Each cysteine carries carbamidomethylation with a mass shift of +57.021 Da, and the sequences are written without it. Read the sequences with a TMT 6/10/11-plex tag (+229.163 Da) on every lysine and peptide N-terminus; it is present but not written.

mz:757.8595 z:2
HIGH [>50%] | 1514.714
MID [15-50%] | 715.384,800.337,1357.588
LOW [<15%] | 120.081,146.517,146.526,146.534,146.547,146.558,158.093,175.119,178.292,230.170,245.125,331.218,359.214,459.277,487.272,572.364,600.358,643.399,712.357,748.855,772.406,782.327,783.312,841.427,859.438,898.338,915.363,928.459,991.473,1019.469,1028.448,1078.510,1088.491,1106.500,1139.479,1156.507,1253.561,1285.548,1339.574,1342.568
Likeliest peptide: EQLDGSCSFSR
Confidence in the match: 0.99
Modifications: only the fixed ones; Molecular formula: C59[13C]4H100N17[15N]O23S; Theoretical neutral mass: 1513.7034 Da; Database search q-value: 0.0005; Protein: CBP80/20-dependent translation initiation factor (Ctif, Q6PEE2); Species: Mus musculus; Neutral mass: 1513.704 Da; Residues the ladder does not order: none
Peak labels: 175.119 y1, 800.337 y7, 915.363 y8, 1028.448 y9, 1156.507 y10, 359.214 b1, 487.272 b2, 600.358 b3, 715.384 b4, 772.406 b5, 859.438 b6, 1019.469 b7, 1106.500 b8, 1253.561 b9, 158.093 y1-NH3, 245.125 y2-NH3, 782.327 y7-H2O, 783.312 y7-NH3, 898.338 y8-NH3, 1139.479 y10-NH3, 841.427 b6-H2O, 1088.491 b8-H2O, 331.218 a1, 459.277 a2, 572.364 a3, 991.473 a7, 1078.510 a8, 748.855 precursor-H2O 2+, 1514.714 precursor, 120.081 Imm-F, 230.170 intact tag

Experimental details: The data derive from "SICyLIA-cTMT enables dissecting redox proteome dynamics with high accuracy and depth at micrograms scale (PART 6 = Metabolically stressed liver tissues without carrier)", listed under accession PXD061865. Sample species: Mus musculus. The digesting enzyme was trypsin. Which instrument? Orbitrap Fusion Lumos. Note that fragments of known charge are reported as if singly charged.